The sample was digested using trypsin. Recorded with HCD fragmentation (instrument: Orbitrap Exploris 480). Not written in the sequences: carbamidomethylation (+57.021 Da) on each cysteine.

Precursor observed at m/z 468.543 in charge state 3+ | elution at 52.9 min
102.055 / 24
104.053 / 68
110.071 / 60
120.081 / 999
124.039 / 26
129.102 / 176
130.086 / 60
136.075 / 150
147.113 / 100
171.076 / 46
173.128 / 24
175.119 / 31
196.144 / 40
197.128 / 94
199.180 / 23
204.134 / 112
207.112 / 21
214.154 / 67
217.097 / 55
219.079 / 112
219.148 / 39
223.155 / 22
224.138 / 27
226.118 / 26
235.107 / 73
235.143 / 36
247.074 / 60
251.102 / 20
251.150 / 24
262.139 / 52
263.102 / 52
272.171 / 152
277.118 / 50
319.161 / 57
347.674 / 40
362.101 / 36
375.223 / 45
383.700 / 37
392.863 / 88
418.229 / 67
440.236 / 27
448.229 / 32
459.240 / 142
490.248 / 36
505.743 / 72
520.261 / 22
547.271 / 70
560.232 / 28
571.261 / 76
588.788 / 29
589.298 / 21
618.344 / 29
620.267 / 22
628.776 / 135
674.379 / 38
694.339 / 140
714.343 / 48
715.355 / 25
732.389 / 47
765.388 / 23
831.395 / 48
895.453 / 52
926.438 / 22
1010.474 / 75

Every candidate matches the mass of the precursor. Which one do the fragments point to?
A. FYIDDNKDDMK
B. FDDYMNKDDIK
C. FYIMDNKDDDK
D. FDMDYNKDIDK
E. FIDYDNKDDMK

D, peptide FDMDYNKDIDK.

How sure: 0.99
Explained peaks: 147.113 is y(1) +K, 262.139 is y(2) +D, 375.223 is y(3) +I, 490.248 is y(4) +D, 618.344 is y(5) +K, 732.389 is y(6) +N, 895.453 is y(7) +Y, 448.229 is y(7)++, 1010.474 is y(8) +D, 505.743 is y(8)++, 571.261 is y(9)++ +M, 628.776 is y(10)++ +D, 263.102 is b(2) +FD, 129.102 is y(1)-H2O, 130.086 is y(1)-NH3, 715.355 is y(6)-NH3, 620.267 is y(10)-NH3++, 235.107 is a(2), 219.079 is internal-DM-CO, 247.074 is internal-DM, 362.101 is internal-DMD, 104.053 is immonium M, 120.081 is immonium F, 136.075 is immonium Y